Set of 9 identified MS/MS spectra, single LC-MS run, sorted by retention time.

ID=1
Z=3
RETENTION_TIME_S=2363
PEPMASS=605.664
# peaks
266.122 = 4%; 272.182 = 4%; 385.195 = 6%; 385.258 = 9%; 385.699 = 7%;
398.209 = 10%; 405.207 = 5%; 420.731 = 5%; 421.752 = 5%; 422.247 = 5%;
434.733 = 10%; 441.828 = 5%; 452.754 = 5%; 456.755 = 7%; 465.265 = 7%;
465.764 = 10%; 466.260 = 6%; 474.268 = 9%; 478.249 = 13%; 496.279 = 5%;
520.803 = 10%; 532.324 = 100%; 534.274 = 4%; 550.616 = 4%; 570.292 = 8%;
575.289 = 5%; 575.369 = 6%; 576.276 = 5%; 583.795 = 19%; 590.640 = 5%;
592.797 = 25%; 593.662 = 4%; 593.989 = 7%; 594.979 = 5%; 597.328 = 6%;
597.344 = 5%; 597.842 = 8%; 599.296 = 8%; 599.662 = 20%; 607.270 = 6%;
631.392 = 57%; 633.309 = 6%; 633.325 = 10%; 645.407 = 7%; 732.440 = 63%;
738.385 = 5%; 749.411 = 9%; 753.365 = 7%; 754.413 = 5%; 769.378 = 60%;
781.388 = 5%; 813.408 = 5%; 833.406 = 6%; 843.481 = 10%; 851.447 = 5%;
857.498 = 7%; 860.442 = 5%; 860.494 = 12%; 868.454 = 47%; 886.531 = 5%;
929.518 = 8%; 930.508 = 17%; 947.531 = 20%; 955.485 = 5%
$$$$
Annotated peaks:
* 385.258 = y3
* 532.324 = y4
* 631.392 = y5
* 732.440 = y6
* 860.494 = y7
* 947.531 = y8
* 474.268 = y8²⁺
* 496.279 = b5
* 597.328 = b6
* 769.378 = b8
* 385.195 = b8²⁺
* 868.454 = b9
* 434.733 = b9²⁺
* 955.485 = b10
* 478.249 = b10²⁺
* 592.797 = b12²⁺
* 843.481 = y7-NH3
* 421.752 = y7-H2O²⁺
* 422.247 = y7-NH3²⁺
* 929.518 = y8-H2O
* 930.508 = y8-NH3
* 465.265 = y8-H2O²⁺
* 465.764 = y8-NH3²⁺
* 749.411 = y14-H2O²⁺
* 583.795 = b12-H2O²⁺
* 633.325 = b13-H2O²⁺
* 599.662 = parent-H2O³⁺
Proposed peptide: NGKPVTDGVSQTVFLPR - 0.99

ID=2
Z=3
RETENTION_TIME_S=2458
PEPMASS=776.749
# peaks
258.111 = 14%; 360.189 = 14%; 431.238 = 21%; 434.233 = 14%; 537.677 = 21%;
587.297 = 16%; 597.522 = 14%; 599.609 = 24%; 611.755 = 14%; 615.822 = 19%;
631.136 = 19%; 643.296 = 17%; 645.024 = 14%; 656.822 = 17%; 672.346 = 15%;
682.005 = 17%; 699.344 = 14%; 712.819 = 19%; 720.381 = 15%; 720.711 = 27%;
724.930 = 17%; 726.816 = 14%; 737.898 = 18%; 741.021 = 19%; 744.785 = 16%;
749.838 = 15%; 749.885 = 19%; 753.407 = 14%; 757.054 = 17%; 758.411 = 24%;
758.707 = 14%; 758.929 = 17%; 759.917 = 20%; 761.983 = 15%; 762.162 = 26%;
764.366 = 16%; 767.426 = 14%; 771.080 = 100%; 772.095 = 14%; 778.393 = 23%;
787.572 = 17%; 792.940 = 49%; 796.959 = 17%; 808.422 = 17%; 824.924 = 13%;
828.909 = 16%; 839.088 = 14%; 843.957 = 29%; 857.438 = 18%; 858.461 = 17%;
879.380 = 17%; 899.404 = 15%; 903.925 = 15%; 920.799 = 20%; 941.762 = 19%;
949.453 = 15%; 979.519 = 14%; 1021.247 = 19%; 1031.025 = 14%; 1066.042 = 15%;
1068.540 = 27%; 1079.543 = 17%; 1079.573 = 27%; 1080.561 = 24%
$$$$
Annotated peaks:
* 431.238 = y3
* 857.438 = y7
* 808.422 = y13²⁺
* 1079.573 = y18²⁺
* 672.346 = b12²⁺
* 792.940 = b14²⁺
* 1068.540 = b19-H2O²⁺
* 771.080 = parent-NH3³⁺
Proposed peptide: AVSNEIVRFPTEKLTPDQQR - 0.90

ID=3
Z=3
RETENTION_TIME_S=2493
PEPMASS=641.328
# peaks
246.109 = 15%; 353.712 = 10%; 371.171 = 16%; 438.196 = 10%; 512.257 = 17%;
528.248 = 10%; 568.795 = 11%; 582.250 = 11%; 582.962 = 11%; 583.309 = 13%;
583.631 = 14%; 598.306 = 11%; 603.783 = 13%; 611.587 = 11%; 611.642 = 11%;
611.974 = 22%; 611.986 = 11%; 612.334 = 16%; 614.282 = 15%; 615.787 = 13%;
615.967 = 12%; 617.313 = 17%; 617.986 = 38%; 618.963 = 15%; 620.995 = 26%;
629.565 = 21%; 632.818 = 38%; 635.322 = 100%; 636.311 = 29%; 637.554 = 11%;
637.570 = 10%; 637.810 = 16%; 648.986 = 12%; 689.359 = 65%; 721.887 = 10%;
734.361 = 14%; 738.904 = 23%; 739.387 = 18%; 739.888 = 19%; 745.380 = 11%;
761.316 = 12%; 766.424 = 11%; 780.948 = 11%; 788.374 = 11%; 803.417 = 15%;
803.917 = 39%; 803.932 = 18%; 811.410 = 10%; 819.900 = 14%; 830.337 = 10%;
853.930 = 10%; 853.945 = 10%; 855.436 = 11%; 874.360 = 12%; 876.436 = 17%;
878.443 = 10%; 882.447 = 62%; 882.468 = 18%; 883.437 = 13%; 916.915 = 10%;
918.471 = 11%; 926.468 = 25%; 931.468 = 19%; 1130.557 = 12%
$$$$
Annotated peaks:
* 876.436 = y8
* 512.257 = y9²⁺
* 568.795 = y10²⁺
* 632.818 = y11²⁺
* 689.359 = y12²⁺
* 738.904 = y13²⁺
* 803.417 = y14²⁺
* 853.945 = y15²⁺
* 882.447 = y16²⁺
* 635.322 = parent-H2O³⁺
* 246.109 = int SGT
Proposed peptide: ASGTEVIQLFPEKGNM(ox)GK - 0.99

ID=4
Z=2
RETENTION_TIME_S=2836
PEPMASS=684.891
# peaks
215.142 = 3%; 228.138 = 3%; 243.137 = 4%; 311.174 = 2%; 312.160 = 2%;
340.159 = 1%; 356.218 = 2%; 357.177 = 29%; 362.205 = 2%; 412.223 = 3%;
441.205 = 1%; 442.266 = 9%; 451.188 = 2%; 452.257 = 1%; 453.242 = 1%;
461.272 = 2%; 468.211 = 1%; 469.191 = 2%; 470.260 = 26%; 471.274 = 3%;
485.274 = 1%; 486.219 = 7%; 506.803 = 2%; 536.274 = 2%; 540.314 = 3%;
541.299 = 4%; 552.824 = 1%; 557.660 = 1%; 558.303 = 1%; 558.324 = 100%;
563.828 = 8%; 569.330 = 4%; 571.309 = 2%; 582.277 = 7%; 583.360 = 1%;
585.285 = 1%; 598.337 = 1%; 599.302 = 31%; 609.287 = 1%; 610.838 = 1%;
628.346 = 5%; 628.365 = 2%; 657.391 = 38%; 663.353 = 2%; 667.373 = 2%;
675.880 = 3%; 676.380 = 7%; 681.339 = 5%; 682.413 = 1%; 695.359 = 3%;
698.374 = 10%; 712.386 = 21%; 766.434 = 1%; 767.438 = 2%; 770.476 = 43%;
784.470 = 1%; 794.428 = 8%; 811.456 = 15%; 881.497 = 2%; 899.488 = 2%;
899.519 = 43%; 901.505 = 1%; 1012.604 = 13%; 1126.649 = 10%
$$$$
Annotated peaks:
* 362.205 = y3
* 461.272 = y4
* 558.324 = y5
* 657.391 = y6
* 770.476 = y7
* 899.519 = y8
* 1012.604 = y9
* 506.803 = y9²⁺
* 1126.649 = y10
* 563.828 = y10²⁺
* 628.346 = y11²⁺
* 243.137 = b2
* 357.177 = b3
* 470.260 = b4
* 599.302 = b5
* 712.386 = b6
* 811.456 = b7
* 540.314 = y5-H2O
* 541.299 = y5-NH3
* 881.497 = y8-H2O
* 582.277 = b5-NH3
* 695.359 = b6-NH3
* 794.428 = b7-NH3
* 215.142 = a2
* 442.266 = a4
* 571.309 = a5
* 675.880 = parent-H2O²⁺
* 676.380 = parent-NH3²⁺
* 356.218 = int LEL
* 486.219 = int ENLE
Proposed peptide: IENLELVPVNTK - 0.99

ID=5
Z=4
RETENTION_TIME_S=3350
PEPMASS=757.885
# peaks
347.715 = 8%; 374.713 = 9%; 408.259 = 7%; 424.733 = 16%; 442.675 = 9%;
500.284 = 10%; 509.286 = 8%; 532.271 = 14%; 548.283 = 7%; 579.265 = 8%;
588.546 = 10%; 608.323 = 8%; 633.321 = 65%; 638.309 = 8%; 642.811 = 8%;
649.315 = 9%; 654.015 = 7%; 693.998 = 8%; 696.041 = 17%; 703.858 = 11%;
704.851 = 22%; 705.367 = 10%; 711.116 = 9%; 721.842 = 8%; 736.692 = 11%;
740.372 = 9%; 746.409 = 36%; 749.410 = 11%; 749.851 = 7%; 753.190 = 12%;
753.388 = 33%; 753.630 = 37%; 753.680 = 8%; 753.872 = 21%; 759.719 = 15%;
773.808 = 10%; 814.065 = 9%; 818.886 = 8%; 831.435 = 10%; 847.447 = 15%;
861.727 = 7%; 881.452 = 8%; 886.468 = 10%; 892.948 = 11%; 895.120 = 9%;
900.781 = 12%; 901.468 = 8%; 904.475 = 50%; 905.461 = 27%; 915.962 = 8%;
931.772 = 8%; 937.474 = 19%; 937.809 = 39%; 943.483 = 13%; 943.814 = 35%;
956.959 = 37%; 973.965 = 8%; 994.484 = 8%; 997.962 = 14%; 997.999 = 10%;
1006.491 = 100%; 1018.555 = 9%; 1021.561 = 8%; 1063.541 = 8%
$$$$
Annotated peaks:
* 532.271 = y5
* 633.321 = y6
* 746.409 = y7
* 847.447 = y8
* 904.475 = y9
* 509.286 = y10²⁺
* 900.781 = y25³⁺
* 943.483 = y26³⁺
* 1063.541 = b10
* 818.886 = b15²⁺
* 956.959 = b17²⁺
* 638.309 = b17³⁺
* 1006.491 = b18²⁺
* 886.468 = y9-H2O
* 500.284 = y10-H2O²⁺
* 997.962 = b18-NH3²⁺
* 753.388 = parent-H2O⁴⁺
* 753.630 = parent-NH3⁴⁺
* 943.814 = y26³⁺ 13C
Proposed peptide: SIQELNHGLAESDKNFEVLGTLTNSSPK - 0.90

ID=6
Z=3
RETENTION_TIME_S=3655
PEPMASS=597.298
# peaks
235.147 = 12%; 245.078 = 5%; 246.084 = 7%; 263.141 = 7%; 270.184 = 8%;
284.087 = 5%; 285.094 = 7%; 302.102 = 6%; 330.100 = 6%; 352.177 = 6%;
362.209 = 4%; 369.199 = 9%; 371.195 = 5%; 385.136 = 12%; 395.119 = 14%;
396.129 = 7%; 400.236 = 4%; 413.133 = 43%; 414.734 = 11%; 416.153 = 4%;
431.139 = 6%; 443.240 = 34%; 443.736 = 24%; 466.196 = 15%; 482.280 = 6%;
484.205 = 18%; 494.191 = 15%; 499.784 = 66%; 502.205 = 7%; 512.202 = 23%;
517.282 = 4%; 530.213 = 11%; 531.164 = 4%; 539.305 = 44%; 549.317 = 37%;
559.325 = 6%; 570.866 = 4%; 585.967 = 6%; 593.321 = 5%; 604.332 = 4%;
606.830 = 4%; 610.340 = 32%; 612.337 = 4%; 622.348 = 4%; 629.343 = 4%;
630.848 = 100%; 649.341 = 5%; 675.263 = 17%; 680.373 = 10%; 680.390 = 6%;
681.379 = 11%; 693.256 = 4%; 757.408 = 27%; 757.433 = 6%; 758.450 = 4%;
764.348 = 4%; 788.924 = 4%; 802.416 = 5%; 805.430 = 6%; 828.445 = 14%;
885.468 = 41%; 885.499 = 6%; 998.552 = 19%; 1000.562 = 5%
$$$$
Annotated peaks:
* 369.199 = y3
* 482.280 = y4
* 539.305 = y5
* 610.340 = y6
* 757.408 = y7
* 828.445 = y8
* 414.734 = y8²⁺
* 885.468 = y9
* 443.240 = y9²⁺
* 998.552 = y10
* 499.784 = y10²⁺
* 549.317 = y11²⁺
* 630.848 = y12²⁺
* 680.373 = y13²⁺
* 802.416 = y15²⁺
* 302.102 = b3
* 431.139 = b4
* 530.213 = b5
* 352.177 = y3-NH3
* 593.321 = y6-NH3
* 284.087 = b3-H2O
* 413.133 = b4-H2O
* 512.202 = b5-H2O
* 675.263 = b6-H2O
* 245.078 = int DE
* 263.141 = int VY
* 362.209 = int VYV
Proposed peptide: EGDEVYVLGAFAGLHGR - 0.99

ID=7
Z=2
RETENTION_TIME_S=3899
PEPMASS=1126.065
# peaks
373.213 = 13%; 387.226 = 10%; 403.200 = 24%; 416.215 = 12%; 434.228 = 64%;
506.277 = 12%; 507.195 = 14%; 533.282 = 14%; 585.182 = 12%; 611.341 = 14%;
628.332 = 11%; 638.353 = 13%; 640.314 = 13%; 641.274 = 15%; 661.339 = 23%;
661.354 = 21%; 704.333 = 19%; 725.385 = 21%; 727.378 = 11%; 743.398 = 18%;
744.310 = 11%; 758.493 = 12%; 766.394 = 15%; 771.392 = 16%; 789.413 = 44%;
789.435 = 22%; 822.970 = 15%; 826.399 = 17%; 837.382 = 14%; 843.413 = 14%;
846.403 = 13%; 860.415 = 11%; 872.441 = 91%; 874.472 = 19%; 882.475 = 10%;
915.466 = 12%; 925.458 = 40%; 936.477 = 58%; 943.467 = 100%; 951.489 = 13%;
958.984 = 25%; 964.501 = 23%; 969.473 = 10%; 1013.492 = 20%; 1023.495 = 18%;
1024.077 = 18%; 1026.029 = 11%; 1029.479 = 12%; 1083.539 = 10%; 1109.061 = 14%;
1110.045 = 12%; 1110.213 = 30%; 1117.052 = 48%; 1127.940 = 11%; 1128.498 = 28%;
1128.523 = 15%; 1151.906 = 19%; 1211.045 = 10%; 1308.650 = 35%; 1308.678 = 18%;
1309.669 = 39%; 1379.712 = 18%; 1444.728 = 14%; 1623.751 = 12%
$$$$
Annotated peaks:
* 434.228 = y4
* 661.354 = y6
* 789.413 = y7
* 936.477 = y8
* 1083.539 = y9
* 1308.650 = y11
* 1379.712 = y12
* 969.473 = y17²⁺
* 743.398 = b7
* 872.441 = b8
* 943.467 = b9
* 416.215 = y4-H2O
* 771.392 = y7-H2O
* 611.341 = b6-H2O
* 725.385 = b7-H2O
* 925.458 = b9-H2O
* 1023.495 = b10-NH3
* 1444.728 = b13-H2O
* 1117.052 = parent-H2O²⁺
Proposed peptide: LTVTDVNEAPQFFQQVSEAK - 0.90

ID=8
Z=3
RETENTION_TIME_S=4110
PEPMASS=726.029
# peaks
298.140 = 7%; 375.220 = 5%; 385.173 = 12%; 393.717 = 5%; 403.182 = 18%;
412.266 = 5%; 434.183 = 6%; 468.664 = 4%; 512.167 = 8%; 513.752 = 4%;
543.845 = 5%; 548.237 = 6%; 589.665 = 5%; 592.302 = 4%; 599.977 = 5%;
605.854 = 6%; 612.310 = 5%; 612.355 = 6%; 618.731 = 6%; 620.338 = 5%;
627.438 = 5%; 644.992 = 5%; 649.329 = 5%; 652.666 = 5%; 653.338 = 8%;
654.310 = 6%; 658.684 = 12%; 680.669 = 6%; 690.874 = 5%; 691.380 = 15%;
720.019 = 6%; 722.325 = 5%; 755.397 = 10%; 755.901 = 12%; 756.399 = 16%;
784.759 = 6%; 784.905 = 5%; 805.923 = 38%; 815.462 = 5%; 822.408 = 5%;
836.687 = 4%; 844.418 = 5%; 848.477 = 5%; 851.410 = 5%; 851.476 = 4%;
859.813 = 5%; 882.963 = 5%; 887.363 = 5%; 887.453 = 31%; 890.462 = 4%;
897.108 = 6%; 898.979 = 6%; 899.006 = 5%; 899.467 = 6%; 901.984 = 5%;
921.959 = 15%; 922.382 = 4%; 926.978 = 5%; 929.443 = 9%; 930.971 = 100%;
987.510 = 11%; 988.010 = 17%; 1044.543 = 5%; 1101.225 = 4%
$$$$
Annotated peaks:
* 375.220 = y3
* 690.874 = y11²⁺
* 755.397 = y12²⁺
* 805.923 = y13²⁺
* 887.453 = y14²⁺
* 930.971 = y15²⁺
* 987.510 = y16²⁺
* 403.182 = b4
* 921.959 = y15-H2O²⁺
* 298.140 = b3-H2O
* 385.173 = b4-H2O
* 548.237 = b5-H2O
* 720.019 = parent-H2O³⁺
* 755.901 = y12²⁺ 13C
* 756.399 = y12²⁺ 13C2
* 988.010 = y16²⁺ 13C
Proposed peptide: DSISYTELDFELIKM(ox)EVK - 0.90

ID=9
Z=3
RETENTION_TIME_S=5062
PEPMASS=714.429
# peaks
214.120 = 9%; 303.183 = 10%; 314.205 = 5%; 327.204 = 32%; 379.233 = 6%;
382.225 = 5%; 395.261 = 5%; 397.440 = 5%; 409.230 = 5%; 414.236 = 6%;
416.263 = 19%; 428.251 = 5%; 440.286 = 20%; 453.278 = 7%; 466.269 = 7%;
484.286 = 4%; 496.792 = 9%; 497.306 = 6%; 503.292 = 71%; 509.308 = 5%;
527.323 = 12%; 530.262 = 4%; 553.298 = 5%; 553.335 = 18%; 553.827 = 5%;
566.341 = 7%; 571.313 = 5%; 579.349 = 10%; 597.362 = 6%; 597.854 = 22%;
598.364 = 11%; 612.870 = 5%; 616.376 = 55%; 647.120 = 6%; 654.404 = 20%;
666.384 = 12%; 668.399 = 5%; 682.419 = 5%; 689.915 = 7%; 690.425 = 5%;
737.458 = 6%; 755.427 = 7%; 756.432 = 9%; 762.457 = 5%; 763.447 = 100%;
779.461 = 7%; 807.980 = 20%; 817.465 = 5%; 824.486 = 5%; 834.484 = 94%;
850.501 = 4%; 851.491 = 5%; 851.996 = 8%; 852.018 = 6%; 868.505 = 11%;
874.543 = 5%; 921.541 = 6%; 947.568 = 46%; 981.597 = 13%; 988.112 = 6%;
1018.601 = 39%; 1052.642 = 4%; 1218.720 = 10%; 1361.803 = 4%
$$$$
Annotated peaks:
* 303.183 = y3
* 416.263 = y4
* 503.292 = y5
* 616.376 = y6
* 763.447 = y7
* 382.225 = y7²⁺
* 834.484 = y8
* 947.568 = y9
* 1018.601 = y10
* 566.341 = y11²⁺
* 1218.720 = y12
* 807.980 = y16²⁺
* 851.491 = y17²⁺
* 214.120 = b2
* 327.204 = b3
* 440.286 = b4
* 527.323 = b5
* 737.458 = b7
* 824.486 = b8
* 598.364 = y6-H2O
* 817.465 = y8-NH3
* 409.230 = y8-NH3²⁺
* 509.308 = b5-H2O
* 1361.803 = b14-NH3
* 314.205 = int ILS
* 597.362 = int PLSVSI
* 851.996 = y17²⁺ 13C
Proposed peptide: NVILSPLSVSIALAFLSLGAR - 0.99

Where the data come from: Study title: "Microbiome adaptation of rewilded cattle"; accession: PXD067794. The origin of the sample is Bos taurus. Digestion protease: trypsin. Analysis was carried out on timsTOF Pro.